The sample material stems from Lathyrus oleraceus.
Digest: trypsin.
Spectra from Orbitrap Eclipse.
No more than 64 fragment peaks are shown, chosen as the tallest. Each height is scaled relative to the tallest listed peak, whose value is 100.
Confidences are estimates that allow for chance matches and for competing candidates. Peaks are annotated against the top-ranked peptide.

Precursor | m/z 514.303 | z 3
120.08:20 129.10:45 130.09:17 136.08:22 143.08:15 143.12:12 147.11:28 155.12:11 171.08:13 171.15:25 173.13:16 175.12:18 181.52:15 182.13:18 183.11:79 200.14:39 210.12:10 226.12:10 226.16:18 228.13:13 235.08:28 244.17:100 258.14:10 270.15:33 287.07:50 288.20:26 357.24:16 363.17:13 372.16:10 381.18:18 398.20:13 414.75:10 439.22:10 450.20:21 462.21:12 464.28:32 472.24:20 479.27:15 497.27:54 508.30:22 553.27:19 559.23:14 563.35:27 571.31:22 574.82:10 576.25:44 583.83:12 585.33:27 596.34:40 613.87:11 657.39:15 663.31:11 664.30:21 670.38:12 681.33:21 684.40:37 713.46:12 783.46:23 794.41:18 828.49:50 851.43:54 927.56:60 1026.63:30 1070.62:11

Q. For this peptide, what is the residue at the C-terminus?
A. Residue: lysine (K).

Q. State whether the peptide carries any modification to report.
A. Modifications to report: none.

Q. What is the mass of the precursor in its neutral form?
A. 1539.887 Da, found by subtracting 1.00728 from the m/z and multiplying the difference by 3.

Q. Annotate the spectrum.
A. 129.10 -> y1-H2O, 130.09 -> y1-NH3, 147.11 -> y1, 200.14 -> a2, 210.12 -> b2-H2O, 226.16 -> y2-H2O, 228.13 -> b2, 244.17 -> y2, 357.24 -> y6^2, 398.20 -> b4-H2O, 414.75 -> y7^2, 464.28 -> y8^2, 472.24 -> internal DDKI, 497.27 -> b5-H2O, 508.30 -> prec-H2O^3, 563.35 -> y10^2, 583.83 -> b11-H2O^2, 596.34 -> b6-H2O, 613.87 -> y11^2, 657.39 -> y12^2, 713.46 -> y6, 828.49 -> y7, 927.56 -> y8, 1026.63 -> y9

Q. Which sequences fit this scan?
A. QVSTVVVDDKIIPK
Match probability: 99%
Probably mixed in: SM(+15.99)LNNLGLQNYEK, charge 3, m/z 513.92; its peaks: 235.08 -> b2, 439.22 -> y3, 462.21 -> b4, 576.25 -> b5, 681.33 -> y5, 794.41 -> y6, 851.43 -> y7